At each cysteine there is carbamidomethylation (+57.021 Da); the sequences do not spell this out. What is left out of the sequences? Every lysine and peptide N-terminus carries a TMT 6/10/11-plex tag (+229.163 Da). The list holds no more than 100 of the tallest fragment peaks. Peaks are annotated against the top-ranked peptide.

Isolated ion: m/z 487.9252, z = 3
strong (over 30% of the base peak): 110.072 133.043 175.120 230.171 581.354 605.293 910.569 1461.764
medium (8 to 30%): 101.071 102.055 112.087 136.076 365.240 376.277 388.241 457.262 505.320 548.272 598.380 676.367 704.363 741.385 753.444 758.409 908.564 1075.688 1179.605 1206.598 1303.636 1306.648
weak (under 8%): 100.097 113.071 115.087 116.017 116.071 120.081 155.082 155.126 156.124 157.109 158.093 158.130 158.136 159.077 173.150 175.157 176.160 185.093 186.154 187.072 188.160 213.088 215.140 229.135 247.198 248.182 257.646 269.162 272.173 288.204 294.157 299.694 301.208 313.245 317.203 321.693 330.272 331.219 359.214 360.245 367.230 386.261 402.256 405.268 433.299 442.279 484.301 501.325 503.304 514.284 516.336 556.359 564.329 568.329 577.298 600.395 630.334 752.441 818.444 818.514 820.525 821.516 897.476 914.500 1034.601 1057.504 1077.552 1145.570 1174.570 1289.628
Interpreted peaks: y1 = 175.12, y2 = 288.20, y4 = 501.33, y5 = 598.38, y5^2 = 299.69, y6 = 758.41, y8 = 914.50, y10 = 1145.57, b1 = 317.20, b2 = 388.24, b3 = 548.27, b4 = 605.29, b5 = 704.36, b9 = 1174.57, y1-H2O = 157.11, y1-NH3 = 158.09, y4-NH3 = 484.30, y5-NH3 = 581.35, y6-NH3 = 741.39, y8-NH3 = 897.48, y9-NH3 = 1057.50, a2 = 360.25, a4 = 577.30, a5 = 676.37, precursor = 1461.76, imm R-NH3 = 112.09, imm C(cam) = 133.04, cleaved tag = 230.17
Ranked matches:
  SACGVCPGRLR (confidence 0.99)
Modifications: only the fixed ones
Molecular formula: C56[13C]4H105N20[15N]O17S2
Error: -0.4 ppm
Explained intensity: 51%
Backbone bonds with an ion: 9 of 10
Protein match: Large ribosomal subunit protein eL34 (RPL34, P49207)
Location: 44-54
Organism: Homo sapiens
Precursor neutral mass: 1460.754 Da

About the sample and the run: The sample under study is from Homo sapiens. Recorded for this sample: strain: iPSC line with NKX2-1 GFP and SFTPC tdTomato reporters; material: iPSC-derived alveolar epithelial type 2 cells; genotype: doxycycline-inducible KRAS G12D in AAVS1; extract: whole proteome; tmt mix: doxycycline vs vehicle. Digestion protease: trypsin. The spectra were recorded on Q Exactive HF-X. Fragment peaks have been charge-reduced to 1+ wherever their charge could be determined.